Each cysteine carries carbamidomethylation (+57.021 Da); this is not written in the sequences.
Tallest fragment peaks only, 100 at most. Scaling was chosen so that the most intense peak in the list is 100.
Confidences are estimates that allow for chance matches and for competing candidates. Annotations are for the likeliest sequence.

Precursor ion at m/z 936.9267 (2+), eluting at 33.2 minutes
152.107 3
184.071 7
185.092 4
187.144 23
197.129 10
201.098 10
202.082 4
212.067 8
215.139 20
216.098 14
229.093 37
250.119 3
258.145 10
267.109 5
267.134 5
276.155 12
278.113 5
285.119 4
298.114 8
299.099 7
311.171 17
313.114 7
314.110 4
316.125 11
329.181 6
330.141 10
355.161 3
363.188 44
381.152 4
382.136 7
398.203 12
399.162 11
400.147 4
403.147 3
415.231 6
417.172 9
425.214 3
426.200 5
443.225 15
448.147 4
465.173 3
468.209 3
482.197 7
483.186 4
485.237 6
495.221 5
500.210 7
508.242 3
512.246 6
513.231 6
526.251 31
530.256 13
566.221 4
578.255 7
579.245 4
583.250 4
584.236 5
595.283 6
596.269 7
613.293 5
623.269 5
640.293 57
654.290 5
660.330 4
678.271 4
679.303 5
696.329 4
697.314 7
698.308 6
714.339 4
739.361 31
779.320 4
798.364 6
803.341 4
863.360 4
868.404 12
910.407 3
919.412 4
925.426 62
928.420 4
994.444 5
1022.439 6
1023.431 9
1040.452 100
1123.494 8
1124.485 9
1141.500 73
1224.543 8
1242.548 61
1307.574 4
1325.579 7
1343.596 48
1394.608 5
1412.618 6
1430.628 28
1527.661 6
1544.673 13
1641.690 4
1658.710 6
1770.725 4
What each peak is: 184.071 NS-H2O internal | 187.144 a2 | 197.129 b2-H2O | 201.098 NN-CO internal | 202.082 NS internal | 215.139 b2 | 216.098 TN internal | 229.093 NN internal | 250.119 NY-CO internal | 258.145 y2-H2O | 276.155 y2 | 278.113 NY internal | 298.114 NNS-H2O internal | 311.171 b3-H2O | 316.125 NNS internal | 329.181 b3 | 330.141 TNN internal | 363.188 y3 | 403.147 TN(deam)GE internal | 415.231 a4 | 417.172 TNNS internal | 425.214 b4-H2O | 426.200 b4-NH3 | 443.225 b4 | 508.242 y4-H2O | 512.246 b5-H2O | 513.231 b5-NH3 | 526.251 y4 | 530.256 b5 | 613.293 b6-H2O | 623.269 y5-NH3 | 640.293 y5 | 714.339 b7-H2O | 739.361 y6 | 868.404 y7 | 925.426 y8 | 928.420 precursor-NH3(2+) | 1022.439 y9-H2O | 1023.431 y9-NH3 | 1040.452 y9 | 1123.494 y10-H2O | 1141.500 y10 | 1224.543 y11-H2O | 1242.548 y11 | 1325.579 y12-H2O | 1343.596 y12 | 1412.618 y13-H2O | 1430.628 y13 | 1544.673 y14 | 1641.690 y15-NH3 | 1658.710 y15
Match: LTNNSTTTN(deam)GEVNYSEK (prob. 99%)
Modified residues: deamidation on N9; Error: +0.2 ppm; Share of listed intensity explained: 78%; Bonds covered: 14 of 16; Species: Entamoeba histolytica; Precursor neutral mass: 1871.839 Da

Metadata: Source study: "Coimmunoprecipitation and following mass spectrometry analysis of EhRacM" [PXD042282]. The sample derives from Entamoeba histolytica HM-1:IMSS. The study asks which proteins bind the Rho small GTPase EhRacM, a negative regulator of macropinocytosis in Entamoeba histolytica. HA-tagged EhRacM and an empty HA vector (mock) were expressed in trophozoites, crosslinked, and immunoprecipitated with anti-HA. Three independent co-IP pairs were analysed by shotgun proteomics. The sample: strain: HM-1:IMSS; material: trophozoites; genotype: HA-EhRacM overexpression; treatment: DSP crosslinking; medium: BIS medium; extract: anti-HA co-immunoprecipitation eluate. Protease used: trypsin. The peptides were measured on Orbitrap Fusion Lumos.